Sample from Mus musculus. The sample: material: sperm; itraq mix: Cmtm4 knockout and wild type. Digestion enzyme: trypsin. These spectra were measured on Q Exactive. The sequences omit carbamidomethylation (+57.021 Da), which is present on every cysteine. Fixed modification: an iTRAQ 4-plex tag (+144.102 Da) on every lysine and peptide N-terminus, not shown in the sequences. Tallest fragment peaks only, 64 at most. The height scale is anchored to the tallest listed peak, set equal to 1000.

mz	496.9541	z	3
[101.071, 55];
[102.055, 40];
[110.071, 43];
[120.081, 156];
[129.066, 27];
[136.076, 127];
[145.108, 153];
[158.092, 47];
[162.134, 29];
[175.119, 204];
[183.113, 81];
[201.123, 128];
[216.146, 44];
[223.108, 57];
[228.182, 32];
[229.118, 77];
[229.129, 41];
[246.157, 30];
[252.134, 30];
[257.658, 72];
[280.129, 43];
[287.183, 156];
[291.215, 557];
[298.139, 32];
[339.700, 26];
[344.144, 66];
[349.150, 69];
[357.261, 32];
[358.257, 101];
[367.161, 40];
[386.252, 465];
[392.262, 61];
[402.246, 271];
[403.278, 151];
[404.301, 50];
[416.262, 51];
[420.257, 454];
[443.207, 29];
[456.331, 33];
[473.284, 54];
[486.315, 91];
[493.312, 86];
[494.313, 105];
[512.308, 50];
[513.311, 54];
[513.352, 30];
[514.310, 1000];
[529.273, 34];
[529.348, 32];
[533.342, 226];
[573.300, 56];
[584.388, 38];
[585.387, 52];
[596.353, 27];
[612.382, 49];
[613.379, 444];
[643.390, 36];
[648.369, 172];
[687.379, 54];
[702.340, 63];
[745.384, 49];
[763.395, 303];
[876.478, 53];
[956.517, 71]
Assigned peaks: 101.07 Q immonium, 102.06 E immonium, 145.11 cleaved tag, 201.12 int. LD-CO, 216.15 b1+, 229.12 int. LD, 287.18 b2+, 291.22 y1+, 344.14 int. LDD, 358.26 a3+, 386.25 b3+, 402.25 y2-H2O+, 420.26 y2+, 486.32 a4+, 514.31 b4+, 533.34 y3+, 585.39 a5+, 596.35 b5-NH3+, 613.38 b5+, 648.37 y4+, 745.38 y5-H2O+, 763.40 y5+, 876.48 y6+, 956.52 b8+
Interpretation: AAVQVLDDIEK
Reliability: firm
Could also be: none
PTMs: only the fixed ones; Mass error: -2.3 ppm; Backbone bonds with an ion: 10 of 10; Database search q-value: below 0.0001; From protein: Methylmalonyl-CoA mutase, mitochondrial (Mmut, P16332); Location: 729-739; Order taken from the database: none